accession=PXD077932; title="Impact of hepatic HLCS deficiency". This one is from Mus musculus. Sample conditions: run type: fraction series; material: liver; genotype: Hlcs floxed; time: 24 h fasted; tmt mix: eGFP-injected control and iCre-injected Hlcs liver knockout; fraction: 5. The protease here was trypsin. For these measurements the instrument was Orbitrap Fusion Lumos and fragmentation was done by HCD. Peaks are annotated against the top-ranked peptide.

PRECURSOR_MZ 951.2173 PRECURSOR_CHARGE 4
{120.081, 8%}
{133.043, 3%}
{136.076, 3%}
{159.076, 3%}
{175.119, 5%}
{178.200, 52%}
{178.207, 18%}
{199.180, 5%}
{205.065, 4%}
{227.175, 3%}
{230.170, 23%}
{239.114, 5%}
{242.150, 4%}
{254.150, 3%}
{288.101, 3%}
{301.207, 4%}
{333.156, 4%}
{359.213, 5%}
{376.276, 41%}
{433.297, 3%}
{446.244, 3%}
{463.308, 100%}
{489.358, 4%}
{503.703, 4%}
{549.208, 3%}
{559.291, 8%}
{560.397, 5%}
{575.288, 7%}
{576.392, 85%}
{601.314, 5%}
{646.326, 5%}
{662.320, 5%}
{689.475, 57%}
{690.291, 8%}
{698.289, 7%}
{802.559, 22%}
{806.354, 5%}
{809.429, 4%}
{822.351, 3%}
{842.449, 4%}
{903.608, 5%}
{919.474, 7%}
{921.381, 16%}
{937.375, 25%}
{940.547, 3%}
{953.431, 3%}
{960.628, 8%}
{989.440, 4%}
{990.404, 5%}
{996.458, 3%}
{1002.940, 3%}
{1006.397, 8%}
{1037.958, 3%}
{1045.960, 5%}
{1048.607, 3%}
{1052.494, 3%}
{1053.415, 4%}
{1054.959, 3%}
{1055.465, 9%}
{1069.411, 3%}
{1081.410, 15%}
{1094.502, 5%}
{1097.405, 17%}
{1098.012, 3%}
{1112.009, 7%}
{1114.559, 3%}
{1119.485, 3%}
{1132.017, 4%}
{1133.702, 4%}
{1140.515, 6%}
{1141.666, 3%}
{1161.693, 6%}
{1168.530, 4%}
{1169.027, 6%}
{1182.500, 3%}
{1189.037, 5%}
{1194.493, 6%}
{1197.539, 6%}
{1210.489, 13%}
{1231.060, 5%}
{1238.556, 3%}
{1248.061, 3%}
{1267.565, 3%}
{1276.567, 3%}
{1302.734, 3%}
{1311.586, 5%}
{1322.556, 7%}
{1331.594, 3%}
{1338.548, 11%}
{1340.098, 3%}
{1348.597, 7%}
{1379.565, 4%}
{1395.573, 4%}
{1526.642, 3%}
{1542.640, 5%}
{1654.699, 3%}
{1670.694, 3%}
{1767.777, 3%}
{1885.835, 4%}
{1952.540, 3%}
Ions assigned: y1+ at 376.28, y2+ at 463.31, y3+ at 576.39, y4+ at 689.48, y5+ at 802.56, y6+ at 903.61, y7+ at 960.63, b1+ at 359.21, b2+ at 446.24, b3+ at 575.29, b4+ at 662.32, b5+ at 822.35, b6+ at 937.38, b7+ at 1097.41, b8+ at 1210.49, b9+ at 1338.55, b10+ at 1395.57, b11+ at 1542.64, b12+ at 1670.69, b16++ at 1054.96, b19++ at 1168.53, b15-NH3++ at 1002.94, b16-H2O++ at 1045.96, b21-H2O++ at 1238.56, b22-NH3++ at 1267.57, a7+ at 1069.41, a8+ at 1182.50, internal GT at 159.08, internal LL-CO at 199.18, internal GM(ox) at 205.07, internal LL at 227.18, internal TH at 239.11, internal LQ at 242.15, internal QGF at 333.16, Imm-F at 120.08, Imm-C(cam) at 133.04, cleaved tag at 230.17, b19++ iso1 at 1169.03
Assignment: (tmt)-ESESC(cam)DC(cam)LQGFQLTHSLGGGTGSGM(ox)GTLLISK(tmt)
Confidence: 0.99
Elemental formula: C153[13C]8H263N41[15N]2O56S3; Cleavages seen: 21 of 31; Observed mass: 3800.840 Da; Residues the ladder does not order: L13-S16, L17-G19, G20-M25